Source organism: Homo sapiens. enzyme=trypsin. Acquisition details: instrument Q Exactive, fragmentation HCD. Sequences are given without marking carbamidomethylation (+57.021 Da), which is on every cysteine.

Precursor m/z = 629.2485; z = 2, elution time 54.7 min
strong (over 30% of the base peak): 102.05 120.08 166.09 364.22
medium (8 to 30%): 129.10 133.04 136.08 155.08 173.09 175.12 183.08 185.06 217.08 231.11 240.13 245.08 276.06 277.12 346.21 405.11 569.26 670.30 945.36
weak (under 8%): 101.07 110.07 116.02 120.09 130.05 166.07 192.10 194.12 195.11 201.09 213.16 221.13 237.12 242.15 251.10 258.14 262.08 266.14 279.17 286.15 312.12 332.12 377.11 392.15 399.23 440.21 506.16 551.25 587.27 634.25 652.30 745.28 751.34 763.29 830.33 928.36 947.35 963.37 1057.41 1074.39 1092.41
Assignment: EAEKETCDEF (0.99)
Molecular formula: C51H76N12O23S | Calculated mass: 1256.4867 Da | Precursor mass error: -3.4 ppm | Explained intensity: 63% | Backbone bonds with an ion: 5 of 9 | Specificity: one end was not made by the enzyme | Order not fixed by the main ion series: E1-A2, K4-E5, T6-D8
Fragment assignments: 120.08 is immonium F | 166.09 is y1 | 102.05 is a1 | 277.12 is y2-H2O | 245.08 is int. DE | 173.09 is a2 | 183.08 is b2-H2O | 945.36 is b8-H2O | 569.26 is b5-H2O | 276.06 is int. CD | 133.04 is immonium C(cam) | 670.30 is b6-H2O | 240.13 is int. EK-H2O | 217.08 is int. DE-CO | 405.11 is int. CDE | 201.09 is b2 | 312.12 is b3-H2O | 963.37 is b8 | 258.14 is int. EK | 928.36 is y7 | 392.15 is y3-H2O | 587.27 is b5 | 1057.41 is y8 | 830.33 is b7-H2O | 440.21 is b4-H2O | 1074.39 is b9-H2O | 262.08 is int. TC | 1092.41 is b9